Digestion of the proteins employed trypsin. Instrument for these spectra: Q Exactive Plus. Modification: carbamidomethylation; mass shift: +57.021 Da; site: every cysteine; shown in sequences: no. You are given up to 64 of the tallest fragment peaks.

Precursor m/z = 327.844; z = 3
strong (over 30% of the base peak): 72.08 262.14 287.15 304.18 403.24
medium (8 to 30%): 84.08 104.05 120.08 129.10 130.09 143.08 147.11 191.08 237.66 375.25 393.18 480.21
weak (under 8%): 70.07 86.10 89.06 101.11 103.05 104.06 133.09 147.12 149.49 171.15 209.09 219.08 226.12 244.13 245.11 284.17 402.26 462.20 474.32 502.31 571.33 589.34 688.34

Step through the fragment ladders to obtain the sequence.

For the precursor at m/z 327.844 in charge state 3+, the neutral mass is 980.510 Da.

Starting from water plus a proton (19.018), the y series reads from the C-terminus:
y1 147.11: +128.09 = K
y2 262.14: +115.03 = D
y3 393.18: +131.04 = M
y4 480.21: +87.03 = S
The last y ion falls 501.31 short of MH+, which corresponds to unidentified residues

Stepping through the b ions from the N-terminus, beginning from a proton (1.007):
b2 304.18: +303.17 = possibly F + R (order not shown)
b3 403.24: +99.06 = V
b4 502.31: +99.07 = V
b5 589.34: +87.03 = S
From: last b ion; to: whole peptide (MH+ - H2O); difference: 374.17 = unidentified residues

Together the steps give <303.17>VVSMDK, with each open stretch written as its mass.

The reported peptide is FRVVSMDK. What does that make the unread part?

FR accounts for the 303.17 gap (calc. 303.170).
The whole peptide comes to 980.511 Da, against 980.510 measured.

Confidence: confident, 99%
Fragment matches:
147.11,y1
262.14,y2
393.18,y3
480.21,y4
304.18,b2
403.24,b3
502.31,b4
589.34,b5
129.10,y1-H2O
130.09,y1-NH3
244.13,y2-H2O
245.11,y2-NH3
462.20,y4-H2O
287.15,b2-NH3
571.33,b5-H2O
375.25,a3
474.32,a4
191.08,int SM-CO
219.08,int SM
72.08,immonium V
84.08,immonium K-NH3
101.11,immonium K
104.05,immonium M
120.08,immonium F